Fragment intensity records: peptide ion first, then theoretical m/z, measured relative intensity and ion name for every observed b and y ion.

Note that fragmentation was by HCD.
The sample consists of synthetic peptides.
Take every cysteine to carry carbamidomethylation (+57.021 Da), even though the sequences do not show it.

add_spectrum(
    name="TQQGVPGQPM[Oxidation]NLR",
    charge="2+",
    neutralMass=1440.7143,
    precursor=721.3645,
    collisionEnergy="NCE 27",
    peaks=[(230.11,12,"b2"),(358.17,6,"b3"),(415.19,9,"b4"),(464.74,6,"y8^2"),(514.26,19,"b5"),(606.81,3,"y11^2"),(646.33,11,"y5"),(796.39,3,"b8"),(831.41,2,"y7"),(928.47,100,"y8"),(1027.54,2,"y9"),(1084.56,9,"y10"),(1212.62,6,"y11")]
)

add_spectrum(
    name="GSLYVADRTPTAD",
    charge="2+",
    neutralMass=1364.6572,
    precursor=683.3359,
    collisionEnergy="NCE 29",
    peaks=[(134.04,3,"y1"),(145.06,1,"b2"),(205.08,10,"y2"),(258.14,23,"b3"),(306.13,2,"y3"),(403.18,23,"y4"),(421.21,21,"b4"),(473.24,2,"y9^2"),(504.23,5,"y5"),(520.28,7,"b5"),(554.77,4,"y10^2"),(581.30,3,"b11^2"),(591.31,2,"b6"),(616.82,2,"b12^2"),(660.33,11,"y6"),(706.34,2,"b7"),(775.36,26,"y7"),(846.40,100,"y8"),(862.44,7,"b8"),(945.46,68,"y9"),(963.49,18,"b9"),(1108.53,27,"y10"),(1161.59,6,"b11")]
)

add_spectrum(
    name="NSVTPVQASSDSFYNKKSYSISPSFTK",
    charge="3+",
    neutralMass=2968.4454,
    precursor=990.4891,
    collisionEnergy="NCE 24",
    peaks=[(147.11,1,"y1"),(202.08,10,"b2"),(301.15,27,"b3"),(402.20,32,"b4"),(579.31,4,"y5"),(666.35,4,"y6"),(686.88,1,"y12^2"),(743.90,1,"y13^2"),(779.43,1,"y7"),(866.46,2,"y8"),(884.45,2,"b9"),(942.48,2,"y16^2"),(1029.53,2,"y9"),(1043.51,4,"y18^2"),(1087.03,9,"y19^2"),(1116.56,3,"y10"),(1122.54,12,"y20^2"),(1186.57,9,"y21^2"),(1236.11,3,"y22^2"),(1244.65,2,"y11"),(1284.63,100,"y23^2"),(1335.16,45,"y24^2"),(1384.69,6,"y25^2")]
)

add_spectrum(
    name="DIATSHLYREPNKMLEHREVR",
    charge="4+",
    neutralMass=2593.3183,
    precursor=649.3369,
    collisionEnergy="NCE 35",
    peaks=[(175.12,37,"y1"),(229.12,43,"b2"),(274.19,40,"y2"),(300.16,10,"b3"),(348.70,47,"y5^2"),(535.28,3,"y8^2"),(599.33,3,"y9^2"),(619.66,13,"y14^3"),(657.35,20,"y15^3"),(703.04,17,"y16^3"),(704.88,13,"y11^2"),(732.05,27,"y17^3"),(765.73,40,"y18^3"),(769.40,7,"y12^2"),(789.41,100,"y19^3")]
)

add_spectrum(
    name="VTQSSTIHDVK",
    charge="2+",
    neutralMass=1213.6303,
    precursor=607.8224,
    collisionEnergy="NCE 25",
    peaks=[(147.11,15,"y1"),(201.12,31,"b2"),(246.18,52,"y2"),(329.18,6,"b3"),(361.21,14,"y3"),(416.21,9,"b4"),(443.74,1,"y8^2"),(485.24,5,"b9^2"),(498.27,22,"y4"),(503.25,2,"b5"),(507.76,79,"y9^2"),(534.77,1,"b10^2"),(558.29,100,"y10^2"),(604.29,1,"b6"),(611.35,9,"y5"),(712.40,15,"y6"),(717.38,2,"b7"),(799.43,28,"y7"),(854.44,9,"b8"),(886.46,66,"y8"),(969.46,36,"b9"),(1014.52,41,"y9"),(1068.53,13,"b10"),(1115.57,5,"y10")]
)

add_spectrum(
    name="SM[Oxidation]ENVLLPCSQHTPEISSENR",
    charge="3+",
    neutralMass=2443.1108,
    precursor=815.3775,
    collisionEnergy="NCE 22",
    peaks=[(235.07,8,"b2"),(364.12,5,"b3"),(478.16,3,"b4"),(577.23,14,"b5"),(690.31,8,"b6"),(803.40,13,"b7"),(805.87,3,"b14^2"),(821.37,100,"y14^2"),(877.91,38,"y15^2"),(931.45,5,"y8"),(934.45,57,"y16^2"),(983.99,10,"y17^2"),(1041.01,13,"y18^2"),(1105.53,21,"y19^2")]
)

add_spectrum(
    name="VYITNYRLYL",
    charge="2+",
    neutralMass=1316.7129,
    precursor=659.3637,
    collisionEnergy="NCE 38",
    peaks=[(132.10,2,"y1"),(263.14,40,"b2"),(295.17,4,"y2"),(376.22,2,"b3"),(564.35,8,"y4"),(727.41,14,"y5"),(841.46,26,"y6"),(910.48,6,"b7"),(942.50,100,"y7"),(1023.56,1,"b8"),(1055.59,66,"y8"),(1218.65,17,"y9")]
)

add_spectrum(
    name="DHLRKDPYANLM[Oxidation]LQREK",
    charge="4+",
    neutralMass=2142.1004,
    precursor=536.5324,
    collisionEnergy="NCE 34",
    peaks=[(147.11,20,"y1"),(253.09,42,"b2"),(261.64,2,"b4^2"),(276.16,3,"y2"),(325.69,34,"b5^2"),(337.20,5,"y5^2"),(366.18,10,"b3"),(383.20,100,"b6^2"),(404.20,3,"b10^3"),(410.72,7,"y6^2"),(431.73,3,"b7^2"),(432.26,12,"y3"),(460.24,8,"y11^3"),(467.26,7,"y7^2"),(522.28,6,"b4"),(524.28,8,"y8^2"),(548.78,16,"b9^2"),(559.80,12,"y9^2"),(560.32,32,"y4"),(593.32,4,"y14^3"),(605.80,32,"b10^2"),(623.32,3,"b15^3"),(631.01,12,"y15^3"),(641.33,9,"y10^2"),(650.37,6,"b5"),(662.34,18,"b11^2"),(666.34,3,"b16^3"),(673.40,49,"y5"),(689.86,45,"y11^2"),(765.40,13,"b6"),(820.43,10,"y6"),(1118.60,4,"y9")]
)

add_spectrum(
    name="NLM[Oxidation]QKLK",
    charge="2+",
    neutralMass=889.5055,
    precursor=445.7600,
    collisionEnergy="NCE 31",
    peaks=[(147.11,49,"y1"),(228.13,24,"b2"),(260.20,21,"y2"),(332.20,12,"y5^2"),(375.17,13,"b3"),(388.29,15,"y3"),(388.74,37,"y6^2"),(503.23,4,"b4"),(516.35,25,"y4"),(631.32,4,"b5"),(663.39,100,"y5"),(744.41,7,"b6"),(776.47,14,"y6")]
)